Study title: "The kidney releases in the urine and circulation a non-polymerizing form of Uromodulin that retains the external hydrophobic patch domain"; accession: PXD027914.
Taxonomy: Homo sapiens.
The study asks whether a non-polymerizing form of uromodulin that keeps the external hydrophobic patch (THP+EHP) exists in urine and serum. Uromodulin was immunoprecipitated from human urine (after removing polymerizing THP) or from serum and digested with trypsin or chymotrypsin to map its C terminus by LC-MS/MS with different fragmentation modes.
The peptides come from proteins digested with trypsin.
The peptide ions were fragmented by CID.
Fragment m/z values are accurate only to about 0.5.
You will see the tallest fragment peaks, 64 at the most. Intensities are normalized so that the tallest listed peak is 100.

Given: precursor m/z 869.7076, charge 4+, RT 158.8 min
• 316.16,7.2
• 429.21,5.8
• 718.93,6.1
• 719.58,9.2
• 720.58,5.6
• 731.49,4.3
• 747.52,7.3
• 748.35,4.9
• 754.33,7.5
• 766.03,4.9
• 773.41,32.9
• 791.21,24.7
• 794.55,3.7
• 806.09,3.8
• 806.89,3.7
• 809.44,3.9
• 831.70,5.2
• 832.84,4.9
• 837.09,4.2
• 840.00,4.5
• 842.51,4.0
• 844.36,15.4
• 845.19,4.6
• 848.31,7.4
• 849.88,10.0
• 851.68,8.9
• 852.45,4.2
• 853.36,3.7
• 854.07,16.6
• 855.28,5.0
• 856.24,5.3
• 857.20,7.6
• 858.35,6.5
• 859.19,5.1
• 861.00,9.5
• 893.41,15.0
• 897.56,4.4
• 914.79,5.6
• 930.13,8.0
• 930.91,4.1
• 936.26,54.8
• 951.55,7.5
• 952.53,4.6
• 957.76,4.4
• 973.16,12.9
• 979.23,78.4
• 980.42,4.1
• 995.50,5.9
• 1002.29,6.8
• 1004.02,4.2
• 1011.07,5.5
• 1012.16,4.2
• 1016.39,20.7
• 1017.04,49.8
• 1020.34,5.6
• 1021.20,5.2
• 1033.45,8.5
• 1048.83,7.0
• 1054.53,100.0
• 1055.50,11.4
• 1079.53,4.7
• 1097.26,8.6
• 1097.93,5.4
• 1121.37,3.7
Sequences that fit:
- WELLQQM(+15.99)NVGTRPIN(+0.98)LEPIFQGYIDSLKR (long shot, 35%)
- WELLQQM(+15.99)N(+0.98)VGTRPINLEPIFQGYIDSLKR (long shot, 30%)
- WELLQ(+0.98)QM(+15.99)NVGTRPINLEPIFQGYIDSLKR (long shot, 15%)
- WELLQQ(+0.98)M(+15.99)NVGTRPINLEPIFQGYIDSLKR (long shot, 15%)
These differ only in where the modification sits.
Organism: Homo sapiens
Measured neutral mass: 3474.801 Da
Peak labels for the leading candidate: 731.49 -> y(6), 951.55 -> y(8), 1079.53 -> y(9), 840.00 -> y(14)++, 897.56 -> y(15)++, 773.41 -> y(20)+++, 936.26 -> y(24)+++, 979.23 -> y(25)+++, 1054.53 -> y(27)+++, 1097.26 -> y(28)+++, 316.16 -> b(2), 429.21 -> b(3), 952.53 -> y(8) 13C